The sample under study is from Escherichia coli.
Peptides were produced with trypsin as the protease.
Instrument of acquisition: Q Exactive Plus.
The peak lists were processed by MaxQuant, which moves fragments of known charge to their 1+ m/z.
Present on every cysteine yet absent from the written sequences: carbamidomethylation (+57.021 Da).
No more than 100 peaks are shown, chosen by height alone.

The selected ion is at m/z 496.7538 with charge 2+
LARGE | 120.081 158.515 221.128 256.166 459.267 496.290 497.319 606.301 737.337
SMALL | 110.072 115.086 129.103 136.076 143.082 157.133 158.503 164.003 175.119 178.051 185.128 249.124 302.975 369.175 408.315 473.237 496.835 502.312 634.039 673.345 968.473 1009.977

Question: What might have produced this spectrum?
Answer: AALMM[+15.9949]GINR [99%]

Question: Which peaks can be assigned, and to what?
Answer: 175.12 [y1 +R], 459.27 [y4 +GIN], 606.30 [y5 +M[+15.9949]], 737.34 [y6 +M], 369.18 [y6^2+], 143.08 [b2 +AA], 256.17 [b3 +L], 673.35 [y6-64], 115.09 [a2]

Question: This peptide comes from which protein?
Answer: DNA-binding protein Fis (fis, P0A6R5), residues 77 to 85.

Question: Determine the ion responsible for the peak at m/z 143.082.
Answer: The annotation at m/z 143.082 is b2, which stands for the first 2 residues (AA), charge 1+.

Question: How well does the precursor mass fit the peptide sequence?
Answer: theoretical_mz=496.7544; error=-1.3 ppm.

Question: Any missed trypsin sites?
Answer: No site was missed.